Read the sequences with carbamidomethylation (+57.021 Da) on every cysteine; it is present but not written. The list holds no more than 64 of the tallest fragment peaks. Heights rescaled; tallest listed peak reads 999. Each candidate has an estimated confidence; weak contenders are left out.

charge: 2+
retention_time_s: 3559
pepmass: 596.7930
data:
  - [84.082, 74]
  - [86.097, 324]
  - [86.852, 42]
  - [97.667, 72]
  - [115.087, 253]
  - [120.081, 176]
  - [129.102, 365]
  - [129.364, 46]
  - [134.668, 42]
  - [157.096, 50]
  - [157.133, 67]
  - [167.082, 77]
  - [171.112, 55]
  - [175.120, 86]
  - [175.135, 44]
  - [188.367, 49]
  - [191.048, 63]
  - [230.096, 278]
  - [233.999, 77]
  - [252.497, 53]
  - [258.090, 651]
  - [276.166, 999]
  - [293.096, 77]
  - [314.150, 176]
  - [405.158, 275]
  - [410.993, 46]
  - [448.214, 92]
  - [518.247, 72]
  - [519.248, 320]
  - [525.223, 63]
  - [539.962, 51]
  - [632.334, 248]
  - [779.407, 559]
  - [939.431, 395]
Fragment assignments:
mz,ion
175.120,y1 +R
276.166,y2 +T
448.214,y4 +GD
519.248,y5 +A
632.334,y6 +L
779.407,y7 +F
939.431,y8 +C
157.096,b1 +[Carbamyl]-I
129.102,a1
230.096,int. PC-CO
258.090,int. PC
405.158,int. PCF
86.097,imm. L/I
120.081,imm. F
Rank 1: [Carbamyl]-IPCFLAGDTR
Confidence: 99%
Runners-up: n/a
Formula: C51H81N15O16S; Monoisotopic mass: 1191.5706 Da; Precursor error: +0.7 ppm; Backbone bonds with an ion: 8 of 9; Order taken from the database: G7-D8

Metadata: Biological source: Homo sapiens. For digestion, trypsin was used. The technique used to fragment the peptides was HCD.